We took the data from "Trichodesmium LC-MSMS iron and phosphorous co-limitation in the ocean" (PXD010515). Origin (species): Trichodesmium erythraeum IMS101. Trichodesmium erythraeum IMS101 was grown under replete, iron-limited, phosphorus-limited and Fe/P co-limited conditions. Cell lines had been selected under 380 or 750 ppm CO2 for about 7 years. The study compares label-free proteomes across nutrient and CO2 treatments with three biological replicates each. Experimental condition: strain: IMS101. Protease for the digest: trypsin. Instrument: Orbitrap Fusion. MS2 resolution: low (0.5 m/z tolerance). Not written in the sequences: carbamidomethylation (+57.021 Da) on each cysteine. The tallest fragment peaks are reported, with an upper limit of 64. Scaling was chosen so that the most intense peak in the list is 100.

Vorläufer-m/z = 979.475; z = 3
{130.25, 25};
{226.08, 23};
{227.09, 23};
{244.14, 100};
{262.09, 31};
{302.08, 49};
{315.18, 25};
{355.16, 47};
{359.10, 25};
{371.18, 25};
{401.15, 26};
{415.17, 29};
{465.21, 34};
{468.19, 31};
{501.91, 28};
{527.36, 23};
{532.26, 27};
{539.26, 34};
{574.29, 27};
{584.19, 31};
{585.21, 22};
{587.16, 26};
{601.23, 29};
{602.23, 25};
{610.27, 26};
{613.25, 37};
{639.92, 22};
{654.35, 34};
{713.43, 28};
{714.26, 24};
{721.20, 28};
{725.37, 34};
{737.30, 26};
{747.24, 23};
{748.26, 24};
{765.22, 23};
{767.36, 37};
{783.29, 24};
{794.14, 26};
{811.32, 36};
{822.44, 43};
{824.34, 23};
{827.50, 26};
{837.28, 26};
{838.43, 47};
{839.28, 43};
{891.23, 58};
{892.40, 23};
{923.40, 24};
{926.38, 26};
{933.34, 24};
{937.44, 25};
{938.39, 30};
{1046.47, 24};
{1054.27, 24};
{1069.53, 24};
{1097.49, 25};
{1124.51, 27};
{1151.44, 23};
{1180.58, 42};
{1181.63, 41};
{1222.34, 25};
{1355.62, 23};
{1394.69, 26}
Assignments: 244.14 -> y2 | 527.36 -> y5 | 713.43 -> y7 | 1180.58 -> y11 | 933.34 -> y18²⁺ | 302.08 -> b2 | 465.21 -> b3 | 811.32 -> b7 | 601.23 -> b10²⁺ | 737.30 -> b13²⁺ | 226.08 -> y2-H2O | 227.09 -> y2-NH3 | 937.44 -> y9-NH3 | 783.29 -> a7 or y15²⁺
Proposed peptides:
  WDYAAGM[+15.9949]FNEAVTVNAPEQLADIAVPK, probability 90%
Modified residues: oxidation on M7
Elemental formula: C132H198N32O42S
Share of listed intensity explained: 25%
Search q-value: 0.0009
Source protein: NAD(P)H-quinone oxidoreductase subunit H (ndhH, Q10VG2)
Location: 70-96
Protein's organism: Trichodesmium erythraeum
Order not fixed by the main ion series: W1-D2, A4-M7, F8-N9, A11-T13, V14-A16, P17-L20, A21-D22, I23-V25, P26-K27